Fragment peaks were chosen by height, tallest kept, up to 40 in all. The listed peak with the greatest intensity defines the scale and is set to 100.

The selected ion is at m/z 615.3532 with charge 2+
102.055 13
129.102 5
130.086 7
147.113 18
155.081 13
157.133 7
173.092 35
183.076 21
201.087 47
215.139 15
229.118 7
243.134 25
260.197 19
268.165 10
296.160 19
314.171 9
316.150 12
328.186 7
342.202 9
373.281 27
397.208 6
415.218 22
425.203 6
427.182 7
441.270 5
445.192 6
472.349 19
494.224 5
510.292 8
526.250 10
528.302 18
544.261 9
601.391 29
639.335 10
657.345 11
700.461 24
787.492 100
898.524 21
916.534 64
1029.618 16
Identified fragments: 147.113 (y1 +K); 260.197 (y2 +I); 373.281 (y3 +L); 472.349 (y4 +V); 601.391 (y5 +E); 700.461 (y6 +V); 787.492 (y7 +S); 916.534 (y8 +E); 1029.618 (y9 +L); 201.087 (b2 +EA); 314.171 (b3 +L); 129.102 (y1-H2O); 130.086 (y1-NH3); 898.524 (y8-H2O); 183.076 (b2-H2O); 296.160 (b3-H2O); 425.203 (b4-H2O); 102.055 (a1); 173.092 (a2); 215.139 (int. LE-CO); 229.118 (int. VE); 243.134 (int. LE); 316.150 (int. ESV); 328.186 (int. VEV); 342.202 (int. EVL); 415.218 (int. SVEV); 441.270 (int. VEVL); 445.192 (int. ESVE)
Candidates, best first:
  EALESVEVLIK | 0.99
Monoisotopic mass: 1228.6915 Da
Error: +0.3 ppm
Intensity explained: 84%
Cleavages seen: 9 of 10
Measured neutral mass: 1228.692 Da
Order not shown by the fragments: E1-A2

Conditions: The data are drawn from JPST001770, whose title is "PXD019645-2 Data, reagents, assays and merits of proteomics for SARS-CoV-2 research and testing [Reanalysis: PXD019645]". enzyme=trypsin. Source instrument: Orbitrap Fusion Lumos.